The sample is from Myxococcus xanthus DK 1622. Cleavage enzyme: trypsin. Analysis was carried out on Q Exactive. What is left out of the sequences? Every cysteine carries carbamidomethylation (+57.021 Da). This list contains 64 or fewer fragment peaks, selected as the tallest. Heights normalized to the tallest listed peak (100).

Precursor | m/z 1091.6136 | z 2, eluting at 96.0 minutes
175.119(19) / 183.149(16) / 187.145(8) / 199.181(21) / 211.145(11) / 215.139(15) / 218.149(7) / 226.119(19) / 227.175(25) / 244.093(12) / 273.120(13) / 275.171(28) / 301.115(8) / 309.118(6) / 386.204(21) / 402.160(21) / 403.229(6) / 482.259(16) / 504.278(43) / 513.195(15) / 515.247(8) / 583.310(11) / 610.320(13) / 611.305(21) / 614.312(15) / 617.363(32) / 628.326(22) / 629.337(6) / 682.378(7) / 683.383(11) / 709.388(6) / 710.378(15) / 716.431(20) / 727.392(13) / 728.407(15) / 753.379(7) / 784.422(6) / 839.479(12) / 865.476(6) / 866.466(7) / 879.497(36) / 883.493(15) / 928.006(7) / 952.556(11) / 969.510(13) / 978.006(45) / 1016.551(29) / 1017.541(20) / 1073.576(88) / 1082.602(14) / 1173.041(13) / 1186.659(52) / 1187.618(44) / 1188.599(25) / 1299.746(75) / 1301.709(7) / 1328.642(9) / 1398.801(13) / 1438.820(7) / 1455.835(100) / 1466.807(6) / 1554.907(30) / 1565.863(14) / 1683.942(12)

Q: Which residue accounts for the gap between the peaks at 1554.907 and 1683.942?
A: The spacing comes out at 129.035. That corresponds to glutamate (E), residue mass 129.043.

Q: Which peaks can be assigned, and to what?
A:
y2 218.149
y3 275.171
y4 403.229
y5 504.278
y6 617.363
y7 716.431
y8 879.497
y9 1016.551
y10 1073.576
y11 1186.659
y12 1299.746
y13 1398.801
y14 1455.835
y15 1554.907
y16 1683.942
y18^2 928.006
b2 227.175
b6 628.326
b7 727.392
b8 784.422
b9 883.493
b14 1466.807
b15 1565.863
y4-17 386.204
y14-17 1438.820
b5-17 482.259
b6-18 610.320
b6-17 611.305
b7-18 709.388
b7-17 710.378
b9-18 865.476
b9-17 866.466
a2 199.181
precursor-18^2 1082.602
internal LT-28 187.145
internal LT 215.139
internal NE 244.093
internal TGN 273.120
internal GNE 301.115
internal TGNE 402.160

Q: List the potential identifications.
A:
  LLTGNEVGVLLGHYVLTQGAK, very high

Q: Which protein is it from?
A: Phosphoglucomutase/phosphomannomutase (MXAN_5717, Q1D0G8), residues 324 to 344.

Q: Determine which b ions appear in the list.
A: b2, b6, b7, b8, b9, b14 and b15.